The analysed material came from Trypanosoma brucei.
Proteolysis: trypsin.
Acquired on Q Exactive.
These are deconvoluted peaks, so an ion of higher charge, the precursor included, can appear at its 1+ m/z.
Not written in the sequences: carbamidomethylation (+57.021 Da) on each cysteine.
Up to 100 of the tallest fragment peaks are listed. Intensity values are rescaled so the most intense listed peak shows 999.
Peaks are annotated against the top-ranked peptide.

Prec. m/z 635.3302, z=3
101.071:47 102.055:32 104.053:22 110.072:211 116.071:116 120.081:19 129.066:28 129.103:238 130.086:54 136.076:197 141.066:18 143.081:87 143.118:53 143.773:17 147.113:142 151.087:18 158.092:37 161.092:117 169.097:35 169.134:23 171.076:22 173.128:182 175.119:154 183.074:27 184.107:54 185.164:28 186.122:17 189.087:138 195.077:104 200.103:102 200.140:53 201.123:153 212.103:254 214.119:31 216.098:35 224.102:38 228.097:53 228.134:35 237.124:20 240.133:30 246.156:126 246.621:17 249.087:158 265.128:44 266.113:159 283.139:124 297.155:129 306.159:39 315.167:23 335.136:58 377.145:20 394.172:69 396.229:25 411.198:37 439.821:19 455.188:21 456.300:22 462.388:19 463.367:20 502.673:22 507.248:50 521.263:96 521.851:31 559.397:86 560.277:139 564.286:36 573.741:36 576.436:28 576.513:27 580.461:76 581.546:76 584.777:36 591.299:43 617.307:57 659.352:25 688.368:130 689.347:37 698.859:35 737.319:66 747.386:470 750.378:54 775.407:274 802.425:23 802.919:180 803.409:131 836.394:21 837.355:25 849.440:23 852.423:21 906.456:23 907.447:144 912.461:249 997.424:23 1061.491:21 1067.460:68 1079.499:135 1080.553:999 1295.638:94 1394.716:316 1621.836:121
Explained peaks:
- y1, 175.119
- y2, 246.156
- y6, 688.368
- y7, 775.407
- y8, 912.461
- y10, 1080.553
- y11 2+, 591.299
- y12, 1295.638
- y13, 1394.716
- y14 2+, 747.386
- y15, 1621.836
- b2, 212.103
- b3, 283.139
- b4, 411.198
- y1-NH3, 158.092
- y13-NH3 2+, 689.347
- y15-H2O 2+, 802.425
- y15-NH3 2+, 802.919
- b2-NH3, 195.077
- b3-H2O, 265.128
- b3-NH3, 266.113
- b4-NH3, 394.172
- a2, 184.107
- internal PA, 169.097
- internal VN-CO, 186.122
- internal AQ, 200.103
- internal QV-CO, 200.140
- internal VN, 214.119
- internal NT, 216.098
- internal QV, 228.134
- internal PAQ, 297.155
- internal VNT, 315.167
- imm. Q, 101.071
- imm. H, 110.072
Proposed peptide: NPAQVVNTPAHSSQLNAR 99%
Elemental formula: C79H130N28O27; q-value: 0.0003; Organism: Trypanosoma brucei; Stretches of unproven order: N1-P2, P9-A10, S13-N16